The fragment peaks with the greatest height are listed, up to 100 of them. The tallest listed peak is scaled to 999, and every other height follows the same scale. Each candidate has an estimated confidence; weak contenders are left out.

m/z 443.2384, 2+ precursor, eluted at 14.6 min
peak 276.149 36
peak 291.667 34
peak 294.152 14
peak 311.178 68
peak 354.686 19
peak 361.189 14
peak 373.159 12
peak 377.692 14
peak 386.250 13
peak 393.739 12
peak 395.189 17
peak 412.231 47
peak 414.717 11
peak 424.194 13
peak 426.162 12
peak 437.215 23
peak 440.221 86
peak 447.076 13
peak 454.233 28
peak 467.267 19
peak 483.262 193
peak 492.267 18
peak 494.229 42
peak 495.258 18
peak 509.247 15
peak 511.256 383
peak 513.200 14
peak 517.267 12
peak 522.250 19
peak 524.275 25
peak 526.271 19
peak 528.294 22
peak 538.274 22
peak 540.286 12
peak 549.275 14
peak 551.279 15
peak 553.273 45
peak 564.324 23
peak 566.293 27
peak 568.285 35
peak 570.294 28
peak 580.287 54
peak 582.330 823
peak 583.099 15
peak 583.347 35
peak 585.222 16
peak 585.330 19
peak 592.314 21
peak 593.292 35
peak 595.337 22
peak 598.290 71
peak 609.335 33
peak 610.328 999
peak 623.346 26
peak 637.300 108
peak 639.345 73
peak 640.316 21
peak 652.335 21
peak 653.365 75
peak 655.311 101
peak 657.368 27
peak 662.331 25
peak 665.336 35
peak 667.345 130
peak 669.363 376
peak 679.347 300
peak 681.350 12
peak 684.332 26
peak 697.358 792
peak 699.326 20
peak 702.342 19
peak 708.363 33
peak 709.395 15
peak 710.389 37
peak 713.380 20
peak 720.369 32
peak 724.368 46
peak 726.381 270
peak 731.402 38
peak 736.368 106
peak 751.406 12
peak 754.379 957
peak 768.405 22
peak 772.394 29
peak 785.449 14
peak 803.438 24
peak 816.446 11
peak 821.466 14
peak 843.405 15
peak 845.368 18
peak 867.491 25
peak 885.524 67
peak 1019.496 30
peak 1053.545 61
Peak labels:
276.149: y3 +SGL
731.402: y7
414.717: y8^2 +P
311.178: b3 +GPR
440.221: b4 +E
511.256: b5 +A
610.328: b6 +V
697.358: b7 +S
754.379: b8 +G
377.692: b8^2
713.380: y7-18
294.152: b3-17
494.229: b5-17
592.314: b6-18
593.292: b6-17
679.347: b7-18
736.368: b8-18
412.231: a4
483.262: a5
582.330: a6
669.363: a7
726.381: a8
454.233: internal-PREA
Leading candidate: GPREAVSGL
Confidence: firm, 99%
Runners-up: none
Mods: none; Molecular formula: C37H64N12O13; Calculated monoisotopic mass: 884.4716 Da; Precursor mass error: -10.5 ppm; Organism: Homo sapiens; Order not fixed by the main ion series: none

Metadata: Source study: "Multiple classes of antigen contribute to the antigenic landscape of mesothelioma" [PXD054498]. Material from Homo sapiens was analysed. Pleural effusion cells lysed; HLA class I complexes immunoprecipitated with W6/32 on Protein A resin, eluted with 10% acetic acid, filtered through a 5 kDa cutoff; Evosep One Whisper 20 SPD, timsTOF Pro 2 DDA with iRT peptides. No digest: the peptides were measured without adding a protease. Data acquired on Bruker Daltonics timsTOF series.